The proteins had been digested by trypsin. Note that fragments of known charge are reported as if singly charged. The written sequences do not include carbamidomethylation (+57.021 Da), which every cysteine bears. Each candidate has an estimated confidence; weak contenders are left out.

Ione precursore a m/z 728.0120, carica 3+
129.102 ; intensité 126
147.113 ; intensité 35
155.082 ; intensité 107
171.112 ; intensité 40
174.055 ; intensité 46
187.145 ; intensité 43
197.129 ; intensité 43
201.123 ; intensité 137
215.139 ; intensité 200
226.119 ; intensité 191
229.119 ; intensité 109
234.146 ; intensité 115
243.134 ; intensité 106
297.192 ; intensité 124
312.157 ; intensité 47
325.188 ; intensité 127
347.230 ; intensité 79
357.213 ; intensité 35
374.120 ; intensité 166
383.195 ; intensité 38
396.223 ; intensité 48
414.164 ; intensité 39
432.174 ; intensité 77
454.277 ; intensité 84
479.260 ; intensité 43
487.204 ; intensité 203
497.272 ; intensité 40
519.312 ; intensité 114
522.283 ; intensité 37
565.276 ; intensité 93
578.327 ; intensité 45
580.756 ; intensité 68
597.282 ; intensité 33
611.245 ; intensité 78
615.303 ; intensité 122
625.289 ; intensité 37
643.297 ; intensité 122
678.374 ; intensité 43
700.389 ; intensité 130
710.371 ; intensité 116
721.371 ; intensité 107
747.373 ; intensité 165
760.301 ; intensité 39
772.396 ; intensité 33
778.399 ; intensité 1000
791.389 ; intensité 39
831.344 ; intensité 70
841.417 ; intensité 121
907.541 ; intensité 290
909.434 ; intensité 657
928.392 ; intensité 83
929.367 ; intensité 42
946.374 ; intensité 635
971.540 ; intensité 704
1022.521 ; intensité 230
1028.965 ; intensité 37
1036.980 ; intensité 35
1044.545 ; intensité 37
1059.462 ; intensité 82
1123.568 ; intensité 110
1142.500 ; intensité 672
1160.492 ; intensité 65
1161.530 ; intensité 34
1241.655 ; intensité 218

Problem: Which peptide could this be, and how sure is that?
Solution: IGDSSGNEADITLMGSDTAISK (99%)

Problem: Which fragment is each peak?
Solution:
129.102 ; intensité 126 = y1-H2O
147.113 ; intensité 35 = y1
155.082 ; intensité 107 = ?
171.112 ; intensité 40 = b2
174.055 ; intensité 46 = ?
187.145 ; intensité 43 = internal-IT-CO
197.129 ; intensité 43 = internal-IT-H2O
201.123 ; intensité 137 = y4-NH3++
215.139 ; intensité 200 = internal-IT
226.119 ; intensité 191 = ?
229.119 ; intensité 109 = internal-DI
234.146 ; intensité 115 = y2
243.134 ; intensité 106 = ?
297.192 ; intensité 124 = ?
312.157 ; intensité 47 = ?
325.188 ; intensité 127 = ?
347.230 ; intensité 79 = y3
357.213 ; intensité 35 = ?
374.120 ; intensité 166 = ?
383.195 ; intensité 38 = ?
396.223 ; intensité 48 = ?
414.164 ; intensité 39 = ?
432.174 ; intensité 77 = ?
454.277 ; intensité 84 = ?
479.260 ; intensité 43 = ?
487.204 ; intensité 203 = ?
497.272 ; intensité 40 = ?
519.312 ; intensité 114 = y5
522.283 ; intensité 37 = ?
565.276 ; intensité 93 = ?
578.327 ; intensité 45 = ?
580.756 ; intensité 68 = ?
597.282 ; intensité 33 = ?
611.245 ; intensité 78 = ?
615.303 ; intensité 122 = ?
625.289 ; intensité 37 = ?
643.297 ; intensité 122 = ?
678.374 ; intensité 43 = ?
700.389 ; intensité 130 = ?
710.371 ; intensité 116 = ?
721.371 ; intensité 107 = y7
747.373 ; intensité 165 = ?
760.301 ; intensité 39 = b8
772.396 ; intensité 33 = ?
778.399 ; intensité 1000 = y8
791.389 ; intensité 39 = ?
831.344 ; intensité 70 = b9
841.417 ; intensité 121 = ?
907.541 ; intensité 290 = ?
909.434 ; intensité 657 = y9
928.392 ; intensité 83 = ?
929.367 ; intensité 42 = ?
946.374 ; intensité 635 = b10
971.540 ; intensité 704 = ?
1022.521 ; intensité 230 = y10
1028.965 ; intensité 37 = ?
1036.980 ; intensité 35 = ?
1044.545 ; intensité 37 = ?
1059.462 ; intensité 82 = b11
1123.568 ; intensité 110 = y11
1142.500 ; intensité 672 = b12-H2O
1160.492 ; intensité 65 = b12
1161.530 ; intensité 34 = ?
1241.655 ; intensité 218 = ?

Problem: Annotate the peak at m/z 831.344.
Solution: Identity of m/z 831.344: b9 - the first 9 residues (IGDSSGNEA), charge 1+.

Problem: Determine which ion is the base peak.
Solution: m/z 778.399: y8, the last 8 residues (GSDTAISK), charge 1+.

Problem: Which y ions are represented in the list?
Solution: y1, y2, y3, y5, y7, y8, y9, y10 and y11.

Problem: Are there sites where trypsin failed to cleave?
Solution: Missed sites: 0.